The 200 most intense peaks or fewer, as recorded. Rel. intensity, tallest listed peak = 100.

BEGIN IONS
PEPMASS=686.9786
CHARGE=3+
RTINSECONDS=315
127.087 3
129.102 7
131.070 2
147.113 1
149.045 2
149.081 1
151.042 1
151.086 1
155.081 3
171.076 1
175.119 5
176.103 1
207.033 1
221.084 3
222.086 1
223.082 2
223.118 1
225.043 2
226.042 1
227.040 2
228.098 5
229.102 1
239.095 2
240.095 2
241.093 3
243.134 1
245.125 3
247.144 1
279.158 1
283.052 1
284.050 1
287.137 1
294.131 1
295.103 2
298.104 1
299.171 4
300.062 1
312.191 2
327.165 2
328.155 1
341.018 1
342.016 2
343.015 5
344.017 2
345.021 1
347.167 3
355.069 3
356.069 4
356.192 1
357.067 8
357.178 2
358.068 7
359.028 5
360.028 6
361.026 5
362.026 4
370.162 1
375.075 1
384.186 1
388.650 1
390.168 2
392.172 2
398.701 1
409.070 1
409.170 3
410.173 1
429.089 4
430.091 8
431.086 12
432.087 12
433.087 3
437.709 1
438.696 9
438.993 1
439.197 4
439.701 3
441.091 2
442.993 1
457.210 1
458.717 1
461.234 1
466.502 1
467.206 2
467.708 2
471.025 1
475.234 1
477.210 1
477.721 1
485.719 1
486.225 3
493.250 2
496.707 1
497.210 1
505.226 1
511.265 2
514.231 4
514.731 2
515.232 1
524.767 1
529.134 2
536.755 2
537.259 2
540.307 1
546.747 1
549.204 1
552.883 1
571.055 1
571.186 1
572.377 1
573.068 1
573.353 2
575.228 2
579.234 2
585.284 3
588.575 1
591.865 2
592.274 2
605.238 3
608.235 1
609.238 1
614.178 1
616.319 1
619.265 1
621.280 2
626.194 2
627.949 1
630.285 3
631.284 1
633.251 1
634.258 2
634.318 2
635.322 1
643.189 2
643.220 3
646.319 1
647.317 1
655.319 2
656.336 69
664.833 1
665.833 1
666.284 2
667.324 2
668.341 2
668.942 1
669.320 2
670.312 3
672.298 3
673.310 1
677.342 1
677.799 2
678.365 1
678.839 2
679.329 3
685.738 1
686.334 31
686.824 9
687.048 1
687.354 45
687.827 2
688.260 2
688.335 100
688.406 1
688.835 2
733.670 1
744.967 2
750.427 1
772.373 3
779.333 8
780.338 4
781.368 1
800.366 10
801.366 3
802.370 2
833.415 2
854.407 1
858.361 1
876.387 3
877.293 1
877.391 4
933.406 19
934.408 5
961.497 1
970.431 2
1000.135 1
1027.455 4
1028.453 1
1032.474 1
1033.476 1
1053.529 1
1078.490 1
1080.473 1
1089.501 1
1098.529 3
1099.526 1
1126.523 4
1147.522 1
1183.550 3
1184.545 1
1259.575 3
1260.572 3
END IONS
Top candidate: GNRGETGQP(ox)GGVGPP(ox)GFDGDR
Posterior probability: 0.75
Peak identities: 175.119 (y_1+) | 347.167 (y_3+) | 666.284 (y_6+) | 779.333 (y_7+) | 390.168 (y_7++) | 876.387 (y_8+) | 438.696 (y_8++) | 933.406 (y_9+) | 467.206 (y_9++) | 1032.474 (y_10+) | 1089.501 (y_11+) | 1259.575 (y_13+) | 630.285 (y_13++) | 514.231 (b_5+) | 672.298 (b_7+) | 800.366 (b_8+) | 457.210 (b_9++) | 970.431 (b_10+) | 485.719 (b_10++) | 1027.455 (b_11+) | 1126.523 (b_12+) | 1183.550 (b_13+) | 592.274 (b_13++) | 621.280 (y_13-H2O++) | 392.172 (b_8-NH3++) | 477.210 (b_10-NH3++) | 505.226 (b_11-H2O++) | 772.373 (a_8+) | 1098.529 (a_12+) | 228.098 (internal P(ox)GG) | 287.137 (internal TGQ) | 327.165 (internal P(ox)GGV) | 384.186 (internal P(ox)GGVG) | 229.102 (internal P(ox)GG iso1) | 439.197 (y_8++ iso1) | 439.701 (y_8++ iso2) | 467.708 (y_9++ iso1) | 515.232 (b_5+ iso1) | 780.338 (y_7+ iso1) | 801.366 (b_8+ iso1) | 802.370 (b_8+ iso2) | 934.408 (y_9+ iso1) | 1028.453 (b_11+ iso1) | 1033.476 (y_10+ iso1) | 1099.526 (a_12+ iso1) | 1184.545 (b_13+ iso1) | 1260.572 (y_13+ iso1)

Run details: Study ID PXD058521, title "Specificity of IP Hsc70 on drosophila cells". The sample was taken from Drosophila melanogaster. Recorded for this sample: material: cells. Digestion enzyme: trypsin. Fragmentation was carried out by HCD, with Q Exactive HF as the instrument.